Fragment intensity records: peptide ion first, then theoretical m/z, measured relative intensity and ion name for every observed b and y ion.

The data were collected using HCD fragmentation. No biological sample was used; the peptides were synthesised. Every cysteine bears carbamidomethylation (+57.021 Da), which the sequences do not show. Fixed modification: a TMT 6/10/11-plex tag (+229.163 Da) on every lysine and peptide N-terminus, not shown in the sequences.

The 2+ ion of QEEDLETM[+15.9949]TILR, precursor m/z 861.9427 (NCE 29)
<pre>
175.119: 50% = y1
358.229: 50% = b1
487.271: 25% = b2
616.314: 25% = b3
731.341: 100% = b4
750.418: 25% = y6
844.425: 25% = b5
973.468: 50% = b6
992.544: 50% = y8
</pre>

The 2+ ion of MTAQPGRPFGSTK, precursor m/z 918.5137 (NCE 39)
<pre>
361.211: 42% = b1
376.276: 21% = y1
462.258: 34% = b2
477.323: 12% = y2
533.295: 55% = b3
564.355: 8% = y3
588.340: 18% = y9^2
621.377: 17% = y4
661.354: 100% = b4
768.445: 7% = y5
815.428: 8% = b6
865.498: 70% = y6
971.529: 17% = b7
1175.673: 44% = y9
1303.732: 7% = y10
1374.769: 10% = y11
1475.817: 22% = y12
</pre>

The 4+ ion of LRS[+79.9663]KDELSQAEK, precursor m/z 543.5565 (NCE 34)
<pre>
250.181: 5% = b2^2
333.681: 5% = b3^2
376.276: 89% = y1
380.218: 100% = b5^3
423.232: 82% = b6^3
460.927: 30% = b7^3
489.937: 14% = b8^3
505.318: 85% = y2
532.623: 29% = b9^3
556.302: 13% = b10^3
576.355: 82% = y3
599.317: 5% = b11^3
690.886: 6% = b7^2
704.414: 16% = y4
791.446: 20% = y5
798.432: 7% = b9^2
904.530: 9% = y6
1033.573: 11% = y7
</pre>

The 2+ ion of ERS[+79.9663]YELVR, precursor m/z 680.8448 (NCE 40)
<pre>
175.119: 100% = y1
274.187: 9% = y2
359.213: 15% = b1
387.271: 28% = y3
487.713: 12% = b5^2
515.314: 14% = b2
516.314: 6% = y4
544.255: 6% = b6^2
593.789: 2% = b7^2
679.377: 17% = y5
846.376: 2% = y6
974.418: 2% = b5
</pre>

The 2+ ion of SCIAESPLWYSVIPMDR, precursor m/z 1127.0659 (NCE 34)
<pre>
175.119: 85% = y1
317.202: 32% = b1
477.233: 52% = b2
518.239: 100% = y4
590.317: 38% = b3
631.323: 17% = y5
661.354: 41% = b4
730.392: 13% = y6
790.397: 77% = b5
817.424: 23% = y7
877.429: 66% = b6
980.487: 26% = y8
1087.566: 52% = b8
1166.566: 11% = y9
1273.645: 14% = b9
1376.703: 44% = y11
1463.735: 30% = y12
1592.778: 11% = y13
1663.815: 18% = y14
</pre>

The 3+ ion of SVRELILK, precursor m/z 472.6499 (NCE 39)
<pre>
245.184: 3% = y2^2
286.690: 28% = b3^2
317.202: 8% = b1
351.211: 23% = b4^2
376.276: 82% = y1
407.753: 13% = b5^2
416.271: 13% = b2
464.295: 17% = b6^2
489.360: 100% = y2
500.839: 2% = y6^2
520.837: 12% = b7^2
550.374: 4% = y7^2
572.372: 2% = b3
602.444: 30% = y3
701.414: 1% = b4
715.528: 10% = y4
814.498: 3% = b5
844.570: 7% = y5
927.582: 4% = b6
1040.667: 2% = b7
</pre>

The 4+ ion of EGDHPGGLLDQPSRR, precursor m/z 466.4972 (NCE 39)
<pre>
175.119: 25% = y1
258.156: 8% = y4^2
322.185: 66% = y5^2
331.220: 4% = y2
334.664: 14% = b4^2
359.213: 9% = b1
379.699: 4% = y6^2
399.223: 17% = y11^3
411.701: 5% = b6^2
416.234: 6% = b2
418.252: 2% = y3
436.241: 7% = y7^2
440.212: 17% = b7^2
492.783: 3% = y8^2
496.754: 7% = b8^2
515.305: 6% = y4
521.294: 14% = y9^2
531.261: 100% = b3
549.804: 63% = y10^2
553.296: 9% = b9^2
598.331: 22% = y11^2
610.809: 4% = b10^2
643.363: 4% = y5
668.320: 18% = b4
758.390: 1% = y6
</pre>

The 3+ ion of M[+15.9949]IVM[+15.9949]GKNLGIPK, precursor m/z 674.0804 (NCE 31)
<pre>
237.168: 1% = y2^2
376.276: 6% = y1
377.206: 14% = b1
473.328: 100% = y2
490.290: 8% = b2
575.840: 5% = b6^2
586.413: 5% = y3
589.358: 5% = b3
614.413: 4% = y7^2
632.862: 6% = b7^2
642.924: 12% = y8^2
643.434: 28% = y4
689.404: 8% = b8^2
716.442: 5% = y9^2
717.914: 7% = b9^2
756.518: 5% = y5
765.976: 6% = y10^2
774.456: 15% = b10^2
822.518: 7% = y11^2
870.561: 5% = y6
</pre>

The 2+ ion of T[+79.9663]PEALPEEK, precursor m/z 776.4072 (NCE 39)
<pre>
366.210: 2% = y4^2
376.276: 25% = y1
411.184: 33% = b1
505.318: 18% = y2
634.361: 5% = y3
637.280: 3% = b3
708.317: 3% = b4
731.414: 100% = y4
821.401: 2% = b5
844.498: 13% = y5
915.535: 9% = y6
1044.578: 3% = y7
1141.630: 22% = y8
</pre>

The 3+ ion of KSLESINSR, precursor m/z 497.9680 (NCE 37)
<pre>
175.119: 79% = y1
262.151: 13% = y2
294.218: 11% = b1^2
337.734: 19% = b2^2
376.194: 6% = y3
394.276: 16% = b3^2
458.797: 56% = b4^2
489.278: 7% = y4
502.313: 100% = b5^2
558.855: 33% = b6^2
576.310: 47% = y5
615.877: 41% = b7^2
659.393: 46% = b8^2
705.353: 27% = y6
818.437: 17% = y7
905.469: 45% = y8
1003.619: 8% = b5
</pre>

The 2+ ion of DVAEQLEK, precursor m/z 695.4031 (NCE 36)
<pre>
345.197: 100% = b1
376.276: 76% = y1
444.266: 53% = b2
505.318: 45% = y2
515.303: 46% = b3
618.402: 44% = y3
644.345: 69% = b4
746.461: 44% = y4
772.404: 65% = b5
875.504: 33% = y5
885.488: 41% = b6
946.541: 56% = y6
1014.531: 43% = b7
1045.609: 40% = y7
</pre>

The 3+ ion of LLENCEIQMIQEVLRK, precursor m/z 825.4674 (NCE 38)
<pre>
266.692: 3% = y2^2
323.234: 1% = y3^2
343.254: 100% = b1
372.768: 16% = y4^2
376.276: 77% = y1
437.290: 7% = y5^2
456.338: 56% = b2
501.319: 6% = y6^2
532.377: 9% = y2
557.861: 7% = y7^2
585.381: 56% = b3
623.381: 10% = y8^2
645.461: 11% = y3
687.410: 14% = y9^2
699.424: 47% = b4
743.952: 21% = y10^2
744.529: 13% = y4
808.474: 9% = y11^2
859.455: 31% = b5
873.572: 19% = y5
888.489: 20% = y12^2
945.511: 22% = y13^2
988.497: 98% = b6
1001.630: 40% = y6
1010.032: 22% = y14^2
1050.063: 6% = b15^2
1066.574: 28% = y15^2
1101.581: 39% = b7
1114.715: 37% = y7
1229.640: 32% = b8
1245.755: 38% = y8
1360.680: 15% = b9
1373.814: 40% = y9
1473.764: 5% = b10
1486.898: 18% = y10
1601.823: 2% = b11
1615.940: 9% = y11
1730.865: 2% = b12
1775.971: 8% = y12
1890.014: 5% = y13
1943.018: 3% = b14
</pre>

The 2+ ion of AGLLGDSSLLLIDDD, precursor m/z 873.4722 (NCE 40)
<pre>
249.072: 18% = y2
301.207: 22% = b1
358.229: 12% = b2
471.313: 78% = b3
584.397: 53% = b4
641.418: 18% = b5
756.445: 59% = b6
843.477: 36% = b7
930.509: 100% = b8
1043.593: 76% = b9
1156.677: 32% = b10
</pre>